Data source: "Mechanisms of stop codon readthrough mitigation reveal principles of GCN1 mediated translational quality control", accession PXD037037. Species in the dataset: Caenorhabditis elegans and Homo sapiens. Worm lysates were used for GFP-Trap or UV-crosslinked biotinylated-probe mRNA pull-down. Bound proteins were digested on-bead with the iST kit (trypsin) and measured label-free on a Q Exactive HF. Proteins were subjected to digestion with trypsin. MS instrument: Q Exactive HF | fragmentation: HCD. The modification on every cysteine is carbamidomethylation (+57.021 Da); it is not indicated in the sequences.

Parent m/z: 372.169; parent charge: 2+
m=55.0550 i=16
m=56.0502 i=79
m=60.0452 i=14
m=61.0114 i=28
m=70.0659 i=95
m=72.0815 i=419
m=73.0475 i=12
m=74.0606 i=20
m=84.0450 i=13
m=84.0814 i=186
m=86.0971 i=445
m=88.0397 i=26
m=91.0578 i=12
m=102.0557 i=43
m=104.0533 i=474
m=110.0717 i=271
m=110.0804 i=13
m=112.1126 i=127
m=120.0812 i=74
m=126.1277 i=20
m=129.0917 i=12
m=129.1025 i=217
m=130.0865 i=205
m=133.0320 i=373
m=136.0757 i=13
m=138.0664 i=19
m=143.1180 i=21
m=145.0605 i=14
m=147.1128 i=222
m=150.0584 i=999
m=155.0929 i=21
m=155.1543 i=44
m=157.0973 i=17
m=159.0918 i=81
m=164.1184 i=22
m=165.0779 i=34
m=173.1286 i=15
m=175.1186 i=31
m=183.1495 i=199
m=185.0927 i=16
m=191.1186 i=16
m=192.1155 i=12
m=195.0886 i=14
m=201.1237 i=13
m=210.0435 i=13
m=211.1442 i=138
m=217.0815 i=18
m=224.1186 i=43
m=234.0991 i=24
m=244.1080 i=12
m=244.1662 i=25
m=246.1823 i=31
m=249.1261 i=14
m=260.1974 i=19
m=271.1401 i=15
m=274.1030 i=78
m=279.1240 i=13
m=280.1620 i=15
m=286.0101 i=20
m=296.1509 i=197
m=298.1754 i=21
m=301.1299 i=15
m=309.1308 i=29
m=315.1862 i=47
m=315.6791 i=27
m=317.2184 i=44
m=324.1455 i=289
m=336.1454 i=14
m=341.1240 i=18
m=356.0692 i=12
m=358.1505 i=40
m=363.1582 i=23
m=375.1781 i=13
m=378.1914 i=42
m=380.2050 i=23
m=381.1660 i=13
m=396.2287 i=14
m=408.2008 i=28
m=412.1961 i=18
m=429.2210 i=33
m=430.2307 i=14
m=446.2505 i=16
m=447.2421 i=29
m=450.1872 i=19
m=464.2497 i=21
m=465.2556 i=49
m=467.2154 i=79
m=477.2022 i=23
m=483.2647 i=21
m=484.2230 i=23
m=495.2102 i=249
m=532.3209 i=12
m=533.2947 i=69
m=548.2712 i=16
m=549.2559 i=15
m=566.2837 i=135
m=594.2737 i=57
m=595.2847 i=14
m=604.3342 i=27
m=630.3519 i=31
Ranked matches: {"HWGGGVM": 0.75}
Assignments:
  72.0815 immonium V
  104.0533 immonium M
  110.0717 immonium H
  129.1025 internal-GV-CO
  150.0584 y1
  157.0973 internal-GV
  159.0918 immonium W
  244.1080 internal-WG
  249.1261 y2
  271.1401 internal-GGGV
  296.1509 a2
  301.1299 internal-WGG
  324.1455 b2
  358.1505 internal-WGGG
  363.1582 p-H2O++
  381.1660 b3
  467.2154 a5
  477.2022 b5-H2O
  495.2102 b5
  566.2837 a6
  594.2737 b6